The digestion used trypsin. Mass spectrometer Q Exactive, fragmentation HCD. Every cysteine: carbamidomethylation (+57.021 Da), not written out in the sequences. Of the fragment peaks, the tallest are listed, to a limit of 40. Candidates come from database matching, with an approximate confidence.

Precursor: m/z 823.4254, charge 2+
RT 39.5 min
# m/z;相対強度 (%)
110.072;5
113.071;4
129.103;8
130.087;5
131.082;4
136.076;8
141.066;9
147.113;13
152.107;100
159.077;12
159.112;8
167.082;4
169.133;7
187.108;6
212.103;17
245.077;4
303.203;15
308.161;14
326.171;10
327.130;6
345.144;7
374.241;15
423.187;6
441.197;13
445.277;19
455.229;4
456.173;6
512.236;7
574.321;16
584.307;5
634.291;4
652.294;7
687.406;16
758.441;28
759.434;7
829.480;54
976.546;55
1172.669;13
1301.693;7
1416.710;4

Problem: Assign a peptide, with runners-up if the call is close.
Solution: GTADEK(cr)FAALEAAGVK (99%)

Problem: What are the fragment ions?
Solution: 147.11 = y1; 303.20 = y3; 374.24 = y4; 445.28 = y5; 574.32 = y6; 687.41 = y7; 758.44 = y8; 829.48 = y9; 976.55 = y10; 1172.67 = y11; 159.08 = b2; 345.14 = b4; 129.10 = y1-H2O; 130.09 = y1-NH3; 141.07 = b2-H2O; 212.10 = b3-H2O; 327.13 = b4-H2O; 456.17 = b5-H2O; 652.29 = b6-H2O; 131.08 = a2; 245.08 = DE internal; 308.16 = EK(cr)-H2O internal; 326.17 = EK(cr) internal; 423.19 = DEK(cr)-H2O internal; 441.20 = DEK(cr) internal; 512.24 = ADEK(cr) internal

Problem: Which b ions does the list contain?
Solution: b2 and b4.

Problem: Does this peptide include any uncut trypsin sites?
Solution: It has none.

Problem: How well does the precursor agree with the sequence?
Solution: Error +0.2 ppm vs. calculated m/z 823.4252.